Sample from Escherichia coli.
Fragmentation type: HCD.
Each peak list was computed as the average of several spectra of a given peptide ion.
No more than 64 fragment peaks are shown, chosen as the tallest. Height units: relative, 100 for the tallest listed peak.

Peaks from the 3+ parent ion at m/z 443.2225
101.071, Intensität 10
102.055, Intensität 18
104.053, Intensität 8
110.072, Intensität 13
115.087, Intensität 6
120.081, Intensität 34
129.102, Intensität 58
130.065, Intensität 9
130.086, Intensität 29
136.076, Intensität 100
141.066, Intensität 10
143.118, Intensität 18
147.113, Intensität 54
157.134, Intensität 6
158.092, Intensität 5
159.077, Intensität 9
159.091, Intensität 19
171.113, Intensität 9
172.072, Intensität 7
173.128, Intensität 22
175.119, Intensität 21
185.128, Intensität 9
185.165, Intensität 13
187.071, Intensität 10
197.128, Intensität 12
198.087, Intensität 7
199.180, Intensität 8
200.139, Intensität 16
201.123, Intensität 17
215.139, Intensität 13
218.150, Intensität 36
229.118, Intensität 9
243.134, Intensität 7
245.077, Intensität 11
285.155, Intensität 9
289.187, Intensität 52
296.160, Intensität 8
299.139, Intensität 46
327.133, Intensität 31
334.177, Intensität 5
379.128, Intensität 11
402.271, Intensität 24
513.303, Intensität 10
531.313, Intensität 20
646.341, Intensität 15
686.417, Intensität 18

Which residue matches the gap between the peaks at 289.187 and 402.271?
Here the gap is 113.084, a match for leucine or isoleucine (L/I) with its residue mass of 113.084.

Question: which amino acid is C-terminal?
K = lysine.

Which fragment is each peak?
m/z 147.113: y1 +K
m/z 218.150: y2 +A
m/z 289.187: y3 +A
m/z 402.271: y4 +I
m/z 531.313: y5 +E
m/z 646.341: y6 +D
m/z 327.133: b2 +YY
m/z 129.102: y1-H2O
m/z 130.086: y1-NH3
m/z 200.139: y2-H2O
m/z 201.123: y2-NH3
m/z 513.303: y5-H2O
m/z 299.139: a2
m/z 143.118: int. LG-CO
m/z 157.134: int. IA-CO
m/z 159.077: int. AD-CO
m/z 171.113: int. LG
m/z 172.072: int. GN
m/z 185.128: int. IA
m/z 187.071: int. AD
m/z 215.139: int. EI-CO
m/z 243.134: int. EI
m/z 245.077: int. DE
m/z 285.155: int. LGN
m/z 334.177: int. YLG
m/z 102.055: Imm-E
m/z 136.076: Imm-Y

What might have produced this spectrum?
1) YYLGNADEIAAK | 0.99